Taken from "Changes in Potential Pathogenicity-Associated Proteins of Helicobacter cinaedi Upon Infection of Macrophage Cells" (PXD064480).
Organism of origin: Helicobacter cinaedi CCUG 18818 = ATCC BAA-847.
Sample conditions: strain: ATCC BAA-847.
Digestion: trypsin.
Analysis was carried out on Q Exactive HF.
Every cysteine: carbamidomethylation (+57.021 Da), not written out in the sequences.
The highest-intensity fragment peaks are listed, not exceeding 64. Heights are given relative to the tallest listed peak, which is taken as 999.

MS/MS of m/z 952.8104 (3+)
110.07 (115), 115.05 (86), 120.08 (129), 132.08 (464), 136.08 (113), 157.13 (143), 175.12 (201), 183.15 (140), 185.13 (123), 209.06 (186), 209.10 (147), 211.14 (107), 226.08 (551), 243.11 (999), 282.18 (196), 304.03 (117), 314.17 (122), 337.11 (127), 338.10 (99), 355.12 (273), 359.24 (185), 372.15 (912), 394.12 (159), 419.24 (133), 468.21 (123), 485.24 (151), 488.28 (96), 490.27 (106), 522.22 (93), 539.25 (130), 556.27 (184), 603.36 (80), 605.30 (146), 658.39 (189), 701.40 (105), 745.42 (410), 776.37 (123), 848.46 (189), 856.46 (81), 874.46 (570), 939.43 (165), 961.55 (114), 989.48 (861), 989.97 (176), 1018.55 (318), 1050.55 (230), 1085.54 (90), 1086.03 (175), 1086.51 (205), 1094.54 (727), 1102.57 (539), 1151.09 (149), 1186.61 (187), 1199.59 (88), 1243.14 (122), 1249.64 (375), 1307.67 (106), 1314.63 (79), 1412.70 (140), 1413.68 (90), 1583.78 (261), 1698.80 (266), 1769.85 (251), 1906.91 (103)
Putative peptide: NQEIALPIAHADGNYFIDESGLEALR
Probability: 0.99
Next best: -
Modified residues: none | Formula: C126H194N34O42 | Calculated mass: 2855.4090 Da | Mass error: +0.1 ppm | Bond coverage: 19 of 25 | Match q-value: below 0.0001 | Protein match: Phosphoribosylformylglycinamidine synthase subunit PurQ (purQ, A0AAI8MJ63) | Location: 133-158 | Protein's organism: Helicobacter cinaedi | Order not shown by the fragments: N1-Q2, P7-A9, G13-N14, G21-L22, A24-L25
Fragment annotation:
110.07 115 immonium H
115.05 86 n/a
120.08 129 immonium F
132.08 464 n/a
136.08 113 immonium Y
157.13 143 int. IA-28
175.12 201 y(1)
183.15 140 int. LP-28
185.13 123 int. IA
209.06 186 n/a
209.10 147 int. AH
211.14 107 int. LP
226.08 551 b(2)-17
243.11 999 b(2)
282.18 196 int. ALP
304.03 117 n/a
314.17 122 int. EIA
337.11 127 n/a
338.10 99 n/a
355.12 273 b(3)-17
359.24 185 y(3)
372.15 912 b(3)
394.12 159 n/a
419.24 133 int. PIAH
468.21 123 b(4)-17
485.24 151 b(4)
488.28 96 y(4)
490.27 106 int. PIAHA
522.22 93 n/a
539.25 130 b(5)-17
556.27 184 b(5)
603.36 80 n/a
605.30 146 int. PIAHAD
658.39 189 y(6)
701.40 105 n/a
745.42 410 y(7)
776.37 123 n/a
848.46 189 n/a
856.46 81 y(8)-18
874.46 570 y(8)
939.43 165 n/a
961.55 114 n/a
989.48 861 y(9)
989.97 176 n/a
1018.55 318 n/a
1050.55 230 n/a
1085.54 90 n/a
1086.03 175 y(20)-17(2+)
1086.51 205 n/a
1094.54 727 y(20)(2+)
1102.57 539 y(10)
1151.09 149 y(21)(2+)
1186.61 187 y(22)(2+)
1199.59 88 n/a
1243.14 122 y(23)(2+)
1249.64 375 y(11)
1307.67 106 y(24)(2+)
1314.63 79 n/a
1412.70 140 y(12)
1413.68 90 n/a
1583.78 261 y(14)
1698.80 266 y(15)
1769.85 251 y(16)
1906.91 103 y(17)